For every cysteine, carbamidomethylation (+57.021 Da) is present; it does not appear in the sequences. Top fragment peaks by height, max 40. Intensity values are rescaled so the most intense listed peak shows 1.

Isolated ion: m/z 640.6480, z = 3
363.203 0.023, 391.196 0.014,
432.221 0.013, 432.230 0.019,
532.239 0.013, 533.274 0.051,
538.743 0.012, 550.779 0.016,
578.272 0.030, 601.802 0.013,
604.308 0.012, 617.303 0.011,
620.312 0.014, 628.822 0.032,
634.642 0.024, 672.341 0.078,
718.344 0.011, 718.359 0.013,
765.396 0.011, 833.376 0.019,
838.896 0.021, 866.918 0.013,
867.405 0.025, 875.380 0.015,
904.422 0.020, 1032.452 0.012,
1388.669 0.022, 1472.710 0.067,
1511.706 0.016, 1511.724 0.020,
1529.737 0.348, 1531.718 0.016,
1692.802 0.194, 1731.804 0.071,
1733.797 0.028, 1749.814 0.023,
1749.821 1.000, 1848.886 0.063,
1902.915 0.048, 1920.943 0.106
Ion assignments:
  432.221 y4
  533.274 y5 +T
  604.308 y6 +A
  718.344 y7 +N
  833.376 y8 +D
  904.422 y9 +A
  550.779 y11^2 +PV
  628.822 y12^2 +R
  672.341 y13^2 +S
  1472.710 y14 +E
  1529.737 y15 +G
  1692.802 y16 +Y
  1749.814 y17 +G
  1848.886 y18 +V
  391.196 b4
  601.802 b12^2
  620.312 y12-NH3^2
  1511.724 y15-H2O
  1731.804 y17-H2O
  363.203 a4
  634.642 precursor-H2O^3
Peptide: AVGYGESRPVADNATAEGR
Confidence: 99%
PTMs: none
Molecular formula: C79H126N26O30
Calculated monoisotopic mass: 1918.9133 Da
Error: +4.6 ppm
Intensity explained: 44%
Measured neutral mass: 1918.922 Da
Order not shown by the fragments: P9-V10, A16-R19

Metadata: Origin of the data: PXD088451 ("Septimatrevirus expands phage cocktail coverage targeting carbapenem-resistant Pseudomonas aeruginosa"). The digest was prepared with trypsin. Acquired on timsTOF HT.